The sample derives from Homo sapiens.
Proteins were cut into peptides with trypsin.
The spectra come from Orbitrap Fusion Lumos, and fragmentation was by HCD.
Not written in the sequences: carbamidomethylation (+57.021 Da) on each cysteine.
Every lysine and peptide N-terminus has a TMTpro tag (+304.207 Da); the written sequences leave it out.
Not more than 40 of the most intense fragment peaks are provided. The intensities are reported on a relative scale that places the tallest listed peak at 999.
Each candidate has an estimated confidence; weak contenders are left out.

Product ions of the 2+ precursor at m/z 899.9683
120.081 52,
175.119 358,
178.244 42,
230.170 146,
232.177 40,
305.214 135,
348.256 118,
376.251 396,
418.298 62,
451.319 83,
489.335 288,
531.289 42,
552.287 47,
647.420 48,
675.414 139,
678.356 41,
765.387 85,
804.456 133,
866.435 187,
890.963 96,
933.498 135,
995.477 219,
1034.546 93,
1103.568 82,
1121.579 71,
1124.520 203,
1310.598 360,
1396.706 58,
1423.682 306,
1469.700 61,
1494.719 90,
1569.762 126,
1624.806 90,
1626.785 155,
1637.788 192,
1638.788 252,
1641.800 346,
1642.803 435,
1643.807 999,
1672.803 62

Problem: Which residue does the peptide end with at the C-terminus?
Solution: R (arginine).

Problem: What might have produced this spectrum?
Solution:
1. ALWEETSFQLDR (prob. 0.99)

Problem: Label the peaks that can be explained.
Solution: y1 at 175.119 | y4 at 531.289 | y5 at 678.356 | y6 at 765.387 | y7 at 866.435 | y8 at 995.477 | y9 at 1124.520 | y10 at 1310.598 | y11 at 1423.682 | b1 at 376.251 | b2 at 489.335 | b3 at 675.414 | b4 at 804.456 | b5 at 933.498 | b6 at 1034.546 | b7 at 1121.579 | b9 at 1396.706 | b11 at 1624.806 | b7-H2O at 1103.568 | a1 at 348.256 | a3 at 647.420 | precursor-H2O++ at 890.963 | imm(F) at 120.081 | cleaved tag at 305.214

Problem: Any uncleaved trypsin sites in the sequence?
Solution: Missed cleavages: none.